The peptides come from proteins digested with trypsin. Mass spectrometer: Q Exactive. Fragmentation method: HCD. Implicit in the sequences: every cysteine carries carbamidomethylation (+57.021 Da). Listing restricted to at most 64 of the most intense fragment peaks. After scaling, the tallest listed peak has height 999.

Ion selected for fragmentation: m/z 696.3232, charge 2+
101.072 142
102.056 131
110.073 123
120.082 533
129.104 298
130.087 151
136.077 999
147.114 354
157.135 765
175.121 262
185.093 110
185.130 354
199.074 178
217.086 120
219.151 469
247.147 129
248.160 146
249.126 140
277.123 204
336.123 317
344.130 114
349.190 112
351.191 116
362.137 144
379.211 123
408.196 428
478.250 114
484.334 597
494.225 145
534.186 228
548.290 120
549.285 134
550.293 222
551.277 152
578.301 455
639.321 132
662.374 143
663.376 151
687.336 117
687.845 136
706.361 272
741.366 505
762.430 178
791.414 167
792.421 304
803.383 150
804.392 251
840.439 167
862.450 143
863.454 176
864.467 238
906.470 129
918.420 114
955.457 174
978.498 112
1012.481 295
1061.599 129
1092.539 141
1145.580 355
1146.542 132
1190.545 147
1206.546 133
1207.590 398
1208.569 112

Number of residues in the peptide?
12 residues in total.

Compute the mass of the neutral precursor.
With 1.00728 as the proton mass, (m/z − 1.00728) × 2 = 1390.632 Da.

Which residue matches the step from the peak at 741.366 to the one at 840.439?
The gap is 99.073, which matches valine (V), residue mass 99.068.

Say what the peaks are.
a1: 102.056
y1-H2O: 129.104
y1-NH3: 130.087
Y immonium: 136.077
y1: 147.114
b2-H2O: 199.074
b2: 217.086
y2: 248.160
int(YGD): 336.123
b3-H2O: 362.137
y3: 408.196
b5-H2O: 534.186
y5: 578.301
y6: 741.366
y7: 840.439
y8: 955.457
y9: 1012.481

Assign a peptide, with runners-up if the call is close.
1. ESYGDVYGICTK (firm, 99%)